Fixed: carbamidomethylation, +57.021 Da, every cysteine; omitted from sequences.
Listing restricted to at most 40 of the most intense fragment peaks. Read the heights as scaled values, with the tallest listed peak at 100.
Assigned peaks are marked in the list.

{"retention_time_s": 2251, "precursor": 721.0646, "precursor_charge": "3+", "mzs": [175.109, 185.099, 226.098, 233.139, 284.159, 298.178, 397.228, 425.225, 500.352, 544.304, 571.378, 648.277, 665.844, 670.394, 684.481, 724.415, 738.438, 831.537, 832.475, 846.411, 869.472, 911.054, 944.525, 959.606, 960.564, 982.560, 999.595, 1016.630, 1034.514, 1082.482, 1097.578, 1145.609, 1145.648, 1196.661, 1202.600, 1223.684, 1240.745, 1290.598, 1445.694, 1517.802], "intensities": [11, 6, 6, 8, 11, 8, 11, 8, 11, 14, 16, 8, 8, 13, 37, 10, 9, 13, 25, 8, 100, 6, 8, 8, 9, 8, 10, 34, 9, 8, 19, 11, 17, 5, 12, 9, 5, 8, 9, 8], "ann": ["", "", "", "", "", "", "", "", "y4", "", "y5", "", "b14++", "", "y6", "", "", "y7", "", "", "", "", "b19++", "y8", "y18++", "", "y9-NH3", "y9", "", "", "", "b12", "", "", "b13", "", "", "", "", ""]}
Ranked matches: {"AGLPAHDVAANQGQFLALLVR": "fairly high"}
PTMs: none | Molecular formula: C97H157N29O27 | Monoisotopic mass: 2160.1804 Da | Backbone bonds with an ion: 8 of 20 | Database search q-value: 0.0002 | Neutral mass: 2160.172 Da | Order taken from the database: A1-L3, P4-Q12, V20-R21

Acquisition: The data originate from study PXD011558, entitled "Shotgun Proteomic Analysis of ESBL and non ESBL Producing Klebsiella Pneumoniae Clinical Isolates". The sample is from Klebsiella pneumoniae subsp. pneumoniae KP5-1. Digestion of the proteins employed trypsin. The mass spectrometer used for acquisition was TripleTOF 5600.